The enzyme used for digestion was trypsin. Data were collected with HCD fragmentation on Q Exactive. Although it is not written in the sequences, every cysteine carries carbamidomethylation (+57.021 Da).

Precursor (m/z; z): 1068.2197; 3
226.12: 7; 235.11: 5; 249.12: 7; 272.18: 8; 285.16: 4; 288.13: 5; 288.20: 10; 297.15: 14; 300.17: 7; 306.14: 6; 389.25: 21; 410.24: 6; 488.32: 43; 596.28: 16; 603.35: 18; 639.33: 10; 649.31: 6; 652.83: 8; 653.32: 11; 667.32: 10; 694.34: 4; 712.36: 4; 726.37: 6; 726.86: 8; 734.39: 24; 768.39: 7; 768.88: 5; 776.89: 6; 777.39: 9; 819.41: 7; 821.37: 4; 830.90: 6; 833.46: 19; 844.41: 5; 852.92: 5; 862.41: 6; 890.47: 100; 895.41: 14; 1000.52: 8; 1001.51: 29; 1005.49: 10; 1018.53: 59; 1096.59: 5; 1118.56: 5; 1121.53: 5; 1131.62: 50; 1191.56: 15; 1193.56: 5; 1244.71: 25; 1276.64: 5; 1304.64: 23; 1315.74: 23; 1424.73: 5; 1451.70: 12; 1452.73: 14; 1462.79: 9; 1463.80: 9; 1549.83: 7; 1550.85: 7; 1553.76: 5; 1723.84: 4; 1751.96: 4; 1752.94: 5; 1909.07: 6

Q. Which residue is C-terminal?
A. Residue: arginine (R).

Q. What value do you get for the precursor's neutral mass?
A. Using (m/z − 1.00728) × 3, the mass is 3201.637 Da.

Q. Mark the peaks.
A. 288.20 = y2, 389.25 = y3, 488.32 = y4, 603.35 = y5, 734.39 = y6, 833.46 = y7, 890.47 = y8, 1018.53 = y9, 1131.62 = y10, 1244.71 = y11, 1315.74 = y12, 1462.79 = y13, 1549.83 = y14, 1751.96 = y16, 300.17 = b2, 667.32 = b5, 895.41 = b7, 1191.56 = b10, 596.28 = b10++, 1304.64 = b11, 652.83 = b11++, 1451.70 = b12, 726.37 = b12++, 776.89 = b13++, 1000.52 = y9-H2O, 1001.51 = y9-NH3, 649.31 = b5-H2O, 768.39 = b13-NH3++, 1723.84 = b15-NH3, 862.41 = b15-NH3++, 272.18 = a2, 639.33 = a5, 1276.64 = a11, 226.12 = internal PQ, 235.11 = internal SF, 249.12 = internal FT, 285.16 = internal QGV, 288.13 = internal SFA-H2O, 297.15 = internal PQA, 306.14 = internal SFA, 410.24 = internal PQAL, 1463.80 = y13 M+1

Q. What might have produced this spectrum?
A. {"WLETHPMPQALFTTSFALLQGVMDVTLR": "99%"}